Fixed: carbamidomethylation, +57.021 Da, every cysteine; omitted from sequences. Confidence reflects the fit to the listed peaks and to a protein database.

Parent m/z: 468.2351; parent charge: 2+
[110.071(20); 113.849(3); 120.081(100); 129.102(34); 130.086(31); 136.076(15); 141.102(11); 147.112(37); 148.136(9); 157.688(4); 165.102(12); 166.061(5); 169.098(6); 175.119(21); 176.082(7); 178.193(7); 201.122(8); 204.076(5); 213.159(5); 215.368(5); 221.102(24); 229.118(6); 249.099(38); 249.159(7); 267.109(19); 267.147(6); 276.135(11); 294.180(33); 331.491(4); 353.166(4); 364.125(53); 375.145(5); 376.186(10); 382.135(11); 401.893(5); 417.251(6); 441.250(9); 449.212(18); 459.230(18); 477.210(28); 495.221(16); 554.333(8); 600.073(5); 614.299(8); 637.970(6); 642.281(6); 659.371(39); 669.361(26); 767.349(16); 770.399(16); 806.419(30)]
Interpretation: EHDLFFK [0.99]
Modifications: none; Formula: C45H62N10O12; Share of listed intensity explained: 65%; Cleavages seen: 6 of 6; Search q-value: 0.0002; Stretches of unproven order: none
Explained peaks: 147.112 = y1 | 294.180 = y2 | 441.250 = y3 | 554.333 = y4 | 669.361 = y5 | 806.419 = y6 | 267.109 = b2 | 382.135 = b3 | 495.221 = b4 | 642.281 = b5 | 129.102 = y1-H2O | 130.086 = y1-NH3 | 249.099 = b2-H2O | 364.125 = b3-H2O | 477.210 = b4-H2O | 459.230 = prec-H2O²⁺ | 201.122 = int. DL-CO | 229.118 = int. DL | 376.186 = int. DLF | 110.071 = H immonium | 120.081 = F immonium

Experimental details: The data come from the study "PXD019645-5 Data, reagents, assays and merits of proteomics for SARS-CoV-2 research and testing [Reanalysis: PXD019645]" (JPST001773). Digestion was done with trypsin. What were the spectra measured on? Orbitrap Fusion Lumos.